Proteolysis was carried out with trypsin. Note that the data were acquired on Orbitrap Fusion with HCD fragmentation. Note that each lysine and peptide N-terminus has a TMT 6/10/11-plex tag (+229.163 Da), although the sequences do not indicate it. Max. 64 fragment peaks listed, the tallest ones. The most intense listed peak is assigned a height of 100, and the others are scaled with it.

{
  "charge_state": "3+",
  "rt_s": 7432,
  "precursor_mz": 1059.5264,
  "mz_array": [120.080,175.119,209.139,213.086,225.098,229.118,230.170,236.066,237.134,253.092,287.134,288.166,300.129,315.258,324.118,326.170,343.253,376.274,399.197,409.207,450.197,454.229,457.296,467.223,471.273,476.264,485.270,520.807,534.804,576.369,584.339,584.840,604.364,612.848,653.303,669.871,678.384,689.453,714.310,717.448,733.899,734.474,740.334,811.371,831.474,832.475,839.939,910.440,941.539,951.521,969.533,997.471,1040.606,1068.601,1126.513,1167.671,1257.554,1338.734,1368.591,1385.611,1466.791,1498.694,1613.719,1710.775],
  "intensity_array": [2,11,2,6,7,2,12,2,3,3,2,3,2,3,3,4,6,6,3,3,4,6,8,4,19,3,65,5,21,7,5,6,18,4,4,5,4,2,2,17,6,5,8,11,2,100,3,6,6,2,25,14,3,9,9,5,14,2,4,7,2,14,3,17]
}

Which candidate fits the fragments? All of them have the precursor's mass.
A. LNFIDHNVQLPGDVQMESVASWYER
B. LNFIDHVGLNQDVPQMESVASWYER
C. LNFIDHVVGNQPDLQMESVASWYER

C; LNFIDHVVGNQPDLQMESVASWYER.

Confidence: 0.99
Identified fragments: 175.119 = y1, 467.223 = y3, 653.303 = y4, 740.334 = y5, 811.371 = y6, 910.440 = y7, 997.471 = y8, 1126.513 = y9, 1257.554 = y10, 1385.611 = y11, 1498.694 = y12, 1613.719 = y13, 1710.775 = y14, 343.253 = b1, 457.296 = b2, 604.364 = b3, 717.448 = b4, 832.475 = b5, 969.533 = b6, 485.270 = b6++, 1068.601 = b7, 534.804 = b7++, 1167.671 = b8, 584.339 = b8++, 612.848 = b9++, 1338.734 = b10, 669.871 = b10++, 1466.791 = b11, 733.899 = b11++, 839.939 = b13++, 287.134 = y2-NH3, 450.197 = y3-NH3, 1368.591 = y11-NH3, 951.521 = b6-H2O, 476.264 = b6-H2O++, 315.258 = a1, 576.369 = a3, 689.453 = a4, 941.539 = a6, 1040.606 = a7, 209.139 = int HV-CO, 213.086 = int PD, 225.098 = int DH-CO, 229.118 = int ID, 237.134 = int HV, 253.092 = int DH, 300.129 = int GNQ, 326.170 = int PDL, 399.197 = int VGNQ, 454.229 = int QPDL, 714.310 = int PDLQME, 120.080 = F immonium, 230.170 = cleaved tag, 584.840 = b8++ isotope